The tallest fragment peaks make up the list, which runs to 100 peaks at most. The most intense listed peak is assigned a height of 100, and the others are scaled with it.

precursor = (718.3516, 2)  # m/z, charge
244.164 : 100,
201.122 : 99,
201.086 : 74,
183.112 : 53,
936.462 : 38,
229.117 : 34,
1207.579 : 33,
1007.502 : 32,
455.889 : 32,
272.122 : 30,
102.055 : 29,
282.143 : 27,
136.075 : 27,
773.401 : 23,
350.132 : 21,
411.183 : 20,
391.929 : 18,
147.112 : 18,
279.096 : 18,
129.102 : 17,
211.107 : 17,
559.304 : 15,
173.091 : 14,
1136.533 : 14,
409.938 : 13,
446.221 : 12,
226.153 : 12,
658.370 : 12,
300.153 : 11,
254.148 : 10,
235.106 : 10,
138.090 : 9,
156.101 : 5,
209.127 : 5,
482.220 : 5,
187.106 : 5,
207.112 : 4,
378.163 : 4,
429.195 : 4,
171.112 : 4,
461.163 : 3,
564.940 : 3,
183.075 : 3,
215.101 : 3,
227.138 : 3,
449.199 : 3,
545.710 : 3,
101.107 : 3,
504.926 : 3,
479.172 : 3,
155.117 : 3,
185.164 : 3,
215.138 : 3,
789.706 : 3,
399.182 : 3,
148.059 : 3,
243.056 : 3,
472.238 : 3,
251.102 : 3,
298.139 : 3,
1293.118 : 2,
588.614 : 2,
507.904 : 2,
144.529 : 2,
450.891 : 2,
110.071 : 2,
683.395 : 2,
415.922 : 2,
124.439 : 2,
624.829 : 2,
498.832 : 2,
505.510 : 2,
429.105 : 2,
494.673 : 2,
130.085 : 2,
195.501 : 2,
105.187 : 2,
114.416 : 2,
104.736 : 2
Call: EVAEAYDVLSDPK
Est. probability: 0.99
PTMs: none; Elemental formula: C63H98N14O24; Precursor error: +0.6 ppm; Matched intensity: 78%; Species: Brugia malayi; Order not fixed by the main ion series: E1-V2, S10-D11
Peak labels: 101.107 imm K, 102.055 a1, 129.102 y1-H2O, 130.085 y1-NH3, 136.075 imm Y, 147.112 y1, 171.112 internal VA, 173.091 internal AE-CO, 183.075 internal AE-H2O, 187.106 internal DV-CO, 201.086 internal AE, 201.122 a2, 207.112 internal AY-CO, 211.107 b2-H2O, 215.101 internal DV, 226.153 y2-H2O, 227.138 y2-NH3, 229.117 b2, 235.106 internal AY, 244.164 y2, 251.102 internal YD-CO, 272.122 internal AEA, 279.096 internal YD, 282.143 b3-H2O, 300.153 b3, 350.132 internal AYD, 378.163 internal YDV, 411.183 b4-H2O, 429.195 b4, 446.221 y4, 449.199 internal AYDV, 479.172 internal EAYD, 482.220 b5-H2O, 559.304 y5, 658.370 y6, 773.401 y7, 936.462 y8, 1007.502 y9, 1136.533 y10, 1207.579 y11

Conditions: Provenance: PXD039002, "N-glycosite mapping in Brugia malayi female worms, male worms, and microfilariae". Species of origin: Brugia malayi. The sample: material: whole worms; time: adult female; treatment: PNGase F deglycosylation in 18O water; extract: total tryptic peptides (no enrichment). Digestion protease: trypsin. How were the spectra acquired? On Q Exactive, using HCD.